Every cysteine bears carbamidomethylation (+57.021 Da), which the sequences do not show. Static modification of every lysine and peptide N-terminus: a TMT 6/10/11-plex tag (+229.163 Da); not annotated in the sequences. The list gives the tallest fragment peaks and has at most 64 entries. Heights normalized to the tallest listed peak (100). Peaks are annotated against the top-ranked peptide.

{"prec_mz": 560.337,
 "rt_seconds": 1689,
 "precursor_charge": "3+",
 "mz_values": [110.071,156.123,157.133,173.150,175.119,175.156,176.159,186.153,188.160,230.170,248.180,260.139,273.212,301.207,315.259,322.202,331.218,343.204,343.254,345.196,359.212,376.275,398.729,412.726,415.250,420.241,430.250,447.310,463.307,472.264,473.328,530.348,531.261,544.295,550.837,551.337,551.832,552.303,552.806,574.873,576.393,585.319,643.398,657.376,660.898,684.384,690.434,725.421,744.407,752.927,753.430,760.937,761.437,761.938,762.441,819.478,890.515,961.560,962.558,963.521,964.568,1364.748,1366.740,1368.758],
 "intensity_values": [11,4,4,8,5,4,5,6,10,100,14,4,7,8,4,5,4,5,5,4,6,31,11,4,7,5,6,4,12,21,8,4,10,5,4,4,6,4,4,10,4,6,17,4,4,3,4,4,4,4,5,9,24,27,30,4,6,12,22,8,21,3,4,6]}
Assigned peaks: 376.275 y1 +K, 463.307 y2 +S, 576.393 y3 +L, 574.873 y6++ +KNT, 660.898 y8++ +GD, 359.212 b1 +E, 531.261 b3 +GD, 552.303 b6++ +KNT, 331.218 a1, 230.170 whole tag, 552.806 b6++ 13C
Best hit: EGDKNTLSK
Probability: 0.90
Mods: only the fixed ones | Elemental formula: C64[13C]12H130N15[15N]3O23 | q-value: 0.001 | Taxon: Oreochromis niloticus | Residues whose order the peaks leave open: G2-D3, K4-T6

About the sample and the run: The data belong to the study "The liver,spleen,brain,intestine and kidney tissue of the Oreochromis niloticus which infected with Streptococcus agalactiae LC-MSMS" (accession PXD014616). Sample species: Oreochromis niloticus niloticus. Digestion enzyme: trypsin. Fragmentation by HCD; spectra measured on Q Exactive.